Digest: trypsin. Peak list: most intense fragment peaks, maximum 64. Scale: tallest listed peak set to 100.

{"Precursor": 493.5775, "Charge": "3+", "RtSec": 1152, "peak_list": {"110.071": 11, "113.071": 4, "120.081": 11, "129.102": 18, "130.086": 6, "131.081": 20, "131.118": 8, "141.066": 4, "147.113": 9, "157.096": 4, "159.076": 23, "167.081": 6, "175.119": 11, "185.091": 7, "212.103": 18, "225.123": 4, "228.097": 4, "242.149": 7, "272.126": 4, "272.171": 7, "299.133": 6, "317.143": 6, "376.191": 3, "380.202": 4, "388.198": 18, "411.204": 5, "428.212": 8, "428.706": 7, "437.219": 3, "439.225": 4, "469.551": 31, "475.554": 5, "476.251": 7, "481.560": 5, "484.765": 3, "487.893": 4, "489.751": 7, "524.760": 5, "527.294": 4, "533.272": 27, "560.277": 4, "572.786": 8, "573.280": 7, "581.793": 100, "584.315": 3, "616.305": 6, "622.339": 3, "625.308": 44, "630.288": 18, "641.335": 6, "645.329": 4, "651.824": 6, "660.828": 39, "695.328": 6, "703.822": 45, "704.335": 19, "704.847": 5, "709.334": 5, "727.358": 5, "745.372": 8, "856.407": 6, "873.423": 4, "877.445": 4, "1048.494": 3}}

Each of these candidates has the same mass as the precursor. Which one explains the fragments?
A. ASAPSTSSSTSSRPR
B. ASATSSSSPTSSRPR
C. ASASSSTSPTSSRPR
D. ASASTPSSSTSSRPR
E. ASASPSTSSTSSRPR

Candidate E, ASASPSTSSTSSRPR.

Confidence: 99%
Labelled peaks:
175.12	y1
272.17	y2
877.45	y8
439.23	y8 2+
489.75	y9 2+
533.27	y10 2+
581.79	y11 2+
625.31	y12 2+
660.83	y13 2+
704.34	y14 2+
159.08	b2
317.14	b4
1048.49	y10-NH3
572.79	y11-H2O 2+
573.28	y11-NH3 2+
616.31	y12-H2O 2+
651.82	y13-H2O 2+
141.07	b2-H2O
212.10	b3-H2O
299.13	b4-H2O
131.08	a2
157.10	SP-CO internal
167.08	SP-H2O internal
185.09	SP internal
272.13	SPS internal